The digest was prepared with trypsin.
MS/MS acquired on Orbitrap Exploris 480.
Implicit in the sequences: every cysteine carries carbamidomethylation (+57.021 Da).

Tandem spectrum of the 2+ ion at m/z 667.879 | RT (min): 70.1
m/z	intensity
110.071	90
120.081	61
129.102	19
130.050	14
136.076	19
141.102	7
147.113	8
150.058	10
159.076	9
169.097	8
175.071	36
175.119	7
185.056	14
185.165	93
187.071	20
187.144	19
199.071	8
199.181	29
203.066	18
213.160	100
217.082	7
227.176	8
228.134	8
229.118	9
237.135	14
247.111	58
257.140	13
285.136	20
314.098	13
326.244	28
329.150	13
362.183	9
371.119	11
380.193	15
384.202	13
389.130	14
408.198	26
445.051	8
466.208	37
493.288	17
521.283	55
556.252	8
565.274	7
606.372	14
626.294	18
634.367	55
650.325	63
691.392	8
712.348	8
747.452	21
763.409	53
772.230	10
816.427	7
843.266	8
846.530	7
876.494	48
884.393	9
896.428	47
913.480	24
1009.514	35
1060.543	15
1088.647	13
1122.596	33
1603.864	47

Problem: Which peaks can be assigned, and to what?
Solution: 110.071 (immonium H), 150.058 (y1), 185.165 (a2), 213.160 (b2), 247.111 (y2), 326.244 (b3), 362.183 (int(HIE-H2O)), 380.193 (int(HIE)), 408.198 (int(GNVH)), 626.294 (y5), 896.428 (y8), 1009.514 (y9), 1088.647 (b10), 1122.596 (y10)

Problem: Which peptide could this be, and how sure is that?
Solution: LVIIGNVHIEPM - secure

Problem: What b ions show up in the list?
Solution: b2, b3 and b10.